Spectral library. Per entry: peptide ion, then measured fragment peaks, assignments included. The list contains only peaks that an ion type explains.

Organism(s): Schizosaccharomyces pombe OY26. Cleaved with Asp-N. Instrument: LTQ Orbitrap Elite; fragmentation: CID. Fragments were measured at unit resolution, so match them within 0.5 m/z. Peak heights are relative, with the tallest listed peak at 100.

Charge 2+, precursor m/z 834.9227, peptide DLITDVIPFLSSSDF
542.2; 3.2% [y5]
639.4; 5.8% [b6-H2O]
655.3; 2.9% [y6]
657.3; 15.1% [b6]
742.4; 2.8% [a7]
752.3; 7.0% [b7-H2O]
770.4; 44.0% [b7]
771.3; 3.8% [b7 isotope]
899.3; 100.0% [y8]
900.4; 10.2% [y8 isotope]
1012.4; 15.7% [y9]
1327.6; 2.3% [y12]
Confidence: almost certain